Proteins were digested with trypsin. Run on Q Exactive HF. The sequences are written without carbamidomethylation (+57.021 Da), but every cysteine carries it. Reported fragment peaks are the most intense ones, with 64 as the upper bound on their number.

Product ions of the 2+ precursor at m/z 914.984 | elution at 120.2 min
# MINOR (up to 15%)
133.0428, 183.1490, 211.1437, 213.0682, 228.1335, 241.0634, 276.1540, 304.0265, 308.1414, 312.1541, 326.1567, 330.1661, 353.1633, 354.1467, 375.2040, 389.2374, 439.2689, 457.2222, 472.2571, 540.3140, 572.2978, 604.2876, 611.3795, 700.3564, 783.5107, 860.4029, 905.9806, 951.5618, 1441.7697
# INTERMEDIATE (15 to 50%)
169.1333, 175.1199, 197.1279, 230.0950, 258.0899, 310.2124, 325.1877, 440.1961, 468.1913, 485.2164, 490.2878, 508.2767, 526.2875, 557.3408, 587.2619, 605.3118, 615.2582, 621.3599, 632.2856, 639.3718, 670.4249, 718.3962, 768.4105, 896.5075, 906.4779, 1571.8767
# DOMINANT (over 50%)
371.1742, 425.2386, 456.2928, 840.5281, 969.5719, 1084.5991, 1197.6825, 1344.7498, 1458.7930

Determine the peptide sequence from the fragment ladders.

With a charge of 2+, the precursor at m/z 914.984 amounts to 1827.953 Da as a neutral molecule.

The y series is read from the C-terminus and starts from water plus a proton (19.018):
y1 175.1199: +156.1021 = R
y ion 456.2928: +281.1729 = a gap of unknown composition
y ion 557.3408: +101.0480 = T
y ion 670.4249: +113.0841 = L/I
y ion 783.5107: +113.0858 = L/I
y ion 840.5281: +57.0174 = G
y ion 969.5719: +129.0438 = E
y ion 1084.5991: +115.0272 = D
y ion 1197.6825: +113.0834 = L/I
y ion 1344.7498: +147.0673 = F
y ion 1458.7930: +114.0432 = N
y ion 1571.8767: +113.0837 = L/I
From the last y ion to the whole peptide (MH+): 257.08 = a mass that would fit C(+57.02) + P, or E + Q

b ladder, read from the N-terminal end, beginning with a proton (1.007):
b2 258.0899: +257.0826 = a mass that would fit C(+57.02) + P, or E + Q
b3 371.1742: +113.0843 = L/I
b4 485.2164: +114.0422 = N
b5 632.2856: +147.0692 = F
b7 860.4029: +228.1173 = a mass that would fit D + L/I, or E + V

The steps fix <gap 257.0826>LNFLDEGLLT<gap 281.1729>R, where a mass stands for residues that they leave open. Leu and Ile weigh the same, so both are written L.

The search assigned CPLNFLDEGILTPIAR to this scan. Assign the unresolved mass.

The gap of 257.0826 is C[+57.0215]P, calculated 257.083.
The gap of 281.1729 is PIA, calculated 281.174.
Peptide mass: 1827.955 Da (calculated).

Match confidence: confident
Fragment annotation: 175.1199 (y1), 456.2928 (y4), 557.3408 (y5), 670.4249 (y6), 783.5107 (y7), 840.5281 (y8), 969.5719 (y9), 1084.5991 (y10), 1197.6825 (y11), 1344.7498 (y12), 1458.7930 (y13), 1571.8767 (y14), 258.0899 (b2), 371.1742 (b3), 485.2164 (b4), 632.2856 (b5), 860.4029 (b7), 439.2689 (y4-NH3), 540.3140 (y5-NH3), 951.5618 (y9-H2O), 1441.7697 (y13-NH3), 353.1633 (b3-H2O), 468.1913 (b4-NH3), 615.2582 (b5-NH3), 133.0428 (a1), 230.0950 (a2), 457.2222 (a4), 604.2876 (a5), 905.9806 (precursor-H2O 2+), 906.4779 (precursor-NH3 2+), 183.1490 (int PL-CO), 211.1437 (int PL), 228.1335 (int LN), 325.1877 (int PLN), 375.2040 (int LNF), 472.2571 (int PLNF)